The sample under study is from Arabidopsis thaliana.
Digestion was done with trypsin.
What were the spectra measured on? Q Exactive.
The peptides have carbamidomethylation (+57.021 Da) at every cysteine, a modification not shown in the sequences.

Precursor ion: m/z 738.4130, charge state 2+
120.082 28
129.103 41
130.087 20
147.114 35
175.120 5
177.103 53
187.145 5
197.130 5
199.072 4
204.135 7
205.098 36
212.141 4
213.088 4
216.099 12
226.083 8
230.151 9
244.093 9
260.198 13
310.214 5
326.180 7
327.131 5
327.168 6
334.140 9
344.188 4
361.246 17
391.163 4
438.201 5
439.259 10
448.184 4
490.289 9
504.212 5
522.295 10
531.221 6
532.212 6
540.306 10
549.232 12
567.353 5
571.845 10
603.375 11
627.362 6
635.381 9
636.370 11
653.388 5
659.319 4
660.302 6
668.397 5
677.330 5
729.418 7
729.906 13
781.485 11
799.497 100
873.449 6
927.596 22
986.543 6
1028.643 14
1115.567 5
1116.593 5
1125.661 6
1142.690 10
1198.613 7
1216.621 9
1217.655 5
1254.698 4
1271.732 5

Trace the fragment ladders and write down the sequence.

The precursor at m/z 738.4130 with charge 2+ has a neutral mass of 1474.811 Da.

y ladder, starting at 19.018 for water plus a proton, read from the C-terminus:
y1 147.114: +128.096 = K
y2 260.198: +113.084 = L/I
y3 361.246: +101.048 = T
y4 490.289: +129.043 = E
y5 603.375: +113.086 = L/I
y7 799.497: +196.122 = a gap consistent with P + V
y8 927.596: +128.099 = K
y9 1028.643: +101.047 = T
y10 1142.690: +114.047 = N
y11 1271.732: +129.042 = E
From the last y ion to the intact peptide (MH+): 204.09 = a gap consistent with F + G

Beginning at a proton (1.007), read the b ions from the N-terminus:
b2 205.098: +204.091 = a gap consistent with F + G
b3 334.140: +129.042 = E
b4 448.184: +114.044 = N
b5 549.232: +101.048 = T
b6 677.330: +128.098 = K
b8 873.449: +196.119 = a gap consistent with P + V
b9 986.543: +113.094 = L/I
b10 1115.567: +129.024 = E
b11 1216.621: +101.054 = T
MH+ less water exceeds the last b ion by 241.19, corresponding to a gap consistent with K + L/I

Reading, N- to C-terminus: (204.091 Da)ENTK(196.119 Da)LETLK (unresolved stretches are given as masses). Each L may be isoleucine.

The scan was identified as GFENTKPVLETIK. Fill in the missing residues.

GF accounts for the 204.091 gap (calc. 204.090).
PV accounts for the 196.119 gap (calc. 196.121).
Total: 1474.803 Da calculated, 1474.811 Da from the precursor.

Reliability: very strong
Fragment ions:
- y_1, 147.11
- y_2, 260.20
- y_3, 361.25
- y_4, 490.29
- y_5, 603.38
- y_7, 799.50
- y_8, 927.60
- y_9, 1028.64
- y_10, 1142.69
- y_10 2+, 571.85
- y_11, 1271.73
- y_11 2+, 636.37
- b_2, 205.10
- b_3, 334.14
- b_4, 448.18
- b_5, 549.23
- b_6, 677.33
- b_8, 873.45
- b_9, 986.54
- b_10, 1115.57
- b_11, 1216.62
- y_1-H2O, 129.10
- y_1-NH3, 130.09
- y_7-H2O, 781.49
- y_10-NH3, 1125.66
- y_11-NH3, 1254.70
- y_11-H2O 2+, 627.36
- b_5-H2O, 531.22
- b_5-NH3, 532.21
- b_6-H2O, 659.32
- b_6-NH3, 660.30
- b_11-H2O, 1198.61
- a_2, 177.10
- p-H2O 2+, 729.42
- p-NH3 2+, 729.91
- PV internal, 197.13
- TK-H2O internal, 212.14
- NT internal, 216.10
- EN-H2O internal, 226.08
- TK internal, 230.15
- EN internal, 244.09
- PVL internal, 310.21
- FEN internal, 391.16
- PVLE internal, 439.26
- PVLET internal, 540.31
- PVLETI internal, 653.39
- imm. F, 120.08